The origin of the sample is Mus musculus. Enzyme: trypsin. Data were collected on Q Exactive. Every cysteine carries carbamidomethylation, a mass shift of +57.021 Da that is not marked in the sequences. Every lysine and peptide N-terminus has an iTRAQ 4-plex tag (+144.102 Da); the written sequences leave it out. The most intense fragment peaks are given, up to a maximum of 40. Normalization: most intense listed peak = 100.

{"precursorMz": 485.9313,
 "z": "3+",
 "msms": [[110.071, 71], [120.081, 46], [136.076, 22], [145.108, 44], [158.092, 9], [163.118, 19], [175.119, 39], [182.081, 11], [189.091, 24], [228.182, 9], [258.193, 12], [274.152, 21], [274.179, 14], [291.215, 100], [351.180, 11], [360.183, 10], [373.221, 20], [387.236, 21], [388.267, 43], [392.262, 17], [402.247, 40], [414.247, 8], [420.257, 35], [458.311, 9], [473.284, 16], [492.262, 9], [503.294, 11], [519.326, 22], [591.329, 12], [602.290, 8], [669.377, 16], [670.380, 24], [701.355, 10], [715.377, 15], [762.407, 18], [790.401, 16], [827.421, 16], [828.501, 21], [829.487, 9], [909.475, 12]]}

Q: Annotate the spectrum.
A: 291.215 is y1 | 420.257 is y2 | 519.326 is y3 | 360.183 is b5 2+ | 790.401 is b6 | 402.247 is y2-H2O | 701.355 is b5-H2O | 351.180 is b5-H2O 2+ | 762.407 is a6 | 120.081 is immonium F | 145.108 is intact tag

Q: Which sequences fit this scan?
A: REGMTAFVEK - 0.99

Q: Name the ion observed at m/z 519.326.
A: m/z 519.326: y3, the last 3 residues (VEK), charge 1+.